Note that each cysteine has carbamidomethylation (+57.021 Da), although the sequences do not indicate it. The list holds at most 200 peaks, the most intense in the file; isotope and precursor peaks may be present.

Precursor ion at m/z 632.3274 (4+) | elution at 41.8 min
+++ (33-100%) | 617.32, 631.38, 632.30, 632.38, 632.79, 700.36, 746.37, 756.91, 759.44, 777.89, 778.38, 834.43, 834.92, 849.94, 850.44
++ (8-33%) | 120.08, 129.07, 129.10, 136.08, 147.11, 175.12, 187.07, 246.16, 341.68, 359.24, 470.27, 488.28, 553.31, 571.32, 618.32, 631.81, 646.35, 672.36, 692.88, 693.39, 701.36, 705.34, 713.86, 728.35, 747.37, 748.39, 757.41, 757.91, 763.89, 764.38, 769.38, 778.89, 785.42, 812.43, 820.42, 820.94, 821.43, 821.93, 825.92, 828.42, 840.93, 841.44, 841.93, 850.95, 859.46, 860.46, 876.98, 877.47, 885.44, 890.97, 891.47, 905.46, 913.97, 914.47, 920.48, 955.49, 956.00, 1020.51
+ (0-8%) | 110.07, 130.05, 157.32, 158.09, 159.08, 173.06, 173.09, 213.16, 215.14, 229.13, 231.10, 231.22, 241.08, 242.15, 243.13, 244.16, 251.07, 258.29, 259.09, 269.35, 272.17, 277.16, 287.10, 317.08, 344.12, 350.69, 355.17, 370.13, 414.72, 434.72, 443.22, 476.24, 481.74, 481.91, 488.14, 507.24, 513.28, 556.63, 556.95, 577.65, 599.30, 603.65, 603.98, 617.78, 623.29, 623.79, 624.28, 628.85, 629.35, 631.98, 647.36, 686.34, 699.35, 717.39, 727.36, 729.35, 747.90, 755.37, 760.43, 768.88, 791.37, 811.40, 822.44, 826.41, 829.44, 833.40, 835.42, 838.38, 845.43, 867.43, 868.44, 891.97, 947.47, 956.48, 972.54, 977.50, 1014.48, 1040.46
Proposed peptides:
1. LRAETEQGEQQRQLLEEELAR - very strong, 99%
PTMs: none
Molecular formula: C104H176N34O39
Theoretical neutral mass: 2525.2834 Da
Bond coverage: 17 of 20
Neutral mass: 2525.280 Da
Annotated peaks: 158.09: y1-NH3 | 159.08: int(GE-CO) | 175.12: y1 | 187.07: int(GE) | 215.14: int(LE-CO) | 229.13: y2-NH3 | 231.10: int(ET) | 241.08: int(EE-H2O) | 242.15: int(QL) | 243.13: int(LE) | 246.16: y2 | 259.09: int(EE) | 277.16: b5-H2O²⁺ | 341.68: b6-H2O²⁺ | 350.69: b6²⁺ | 359.24: y3 | 414.72: b7²⁺ | 434.72: b8-NH3²⁺ | 443.22: b8²⁺ | 470.27: b4 | 476.24: b12³⁺ | 488.28: y4 | 553.31: b5-H2O | 556.63: b14³⁺ | 571.32: b5 | 599.30: y5-H2O | 617.32: y5 | 628.85: y10²⁺ | 629.35: y10²⁺ M+1 | 686.34: y17³⁺ | 692.88: y11²⁺ | 700.36: b6 | 701.36: b6 M+1 | 705.34: b12-NH3²⁺ | 713.86: b12²⁺ | 728.35: y6-H2O | 746.37: y6 | 747.37: y6 M+1 | 747.90: y12-H2O²⁺ | 748.39: y12-NH3²⁺ | 756.91: y12²⁺ | 757.41: y12²⁺ M+1 | 757.91: y12²⁺ M+2 | 768.88: b13-H2O²⁺ | 769.38: b13-NH3²⁺ | 777.89: b13²⁺ | 778.38: b13²⁺ M+1 | 811.40: b7-NH3 | 812.43: y13-H2O²⁺ | 825.92: b14-NH3²⁺ | 828.42: b7 | 834.43: b14²⁺ | 834.92: b14²⁺ M+1 | 835.42: b14²⁺ M+2 | 840.93: y14-H2O²⁺ | 841.44: y7-H2O | 849.94: y14²⁺ | 850.44: y14²⁺ M+1 | 850.95: y14²⁺ M+2 | 859.46: y7 | 860.46: y7 M+1 | 867.43: b8-H2O | 885.44: b8 | 890.97: b15²⁺ | 891.47: b15²⁺ M+1 | 891.97: b15²⁺ M+2 | 905.46: y15-NH3²⁺ | 913.97: y15²⁺ | 914.47: y15²⁺ M+1 | 955.49: b16²⁺ | 972.54: y8 | 1014.48: b9 | 1020.51: y17-NH3²⁺
Looks chimeric with: DGNGYISAAELR (2+, m/z 633.31): 173.06: b2 | 287.10: b3 | 344.12: b4 | 646.35: y6 | 759.44: y7

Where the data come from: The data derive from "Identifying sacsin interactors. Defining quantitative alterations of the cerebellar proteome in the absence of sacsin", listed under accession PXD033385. Species listed for the study: Homo sapiens and Mus musculus. Sample conditions: strain: C57BL/6; material: cerebellum; genotype: Sacs knockout; extract: whole tissue lysate (8 M urea); method: Orbitrap Exploris 480. The sample was digested using trypsin. The spectra were recorded with HCD fragmentation.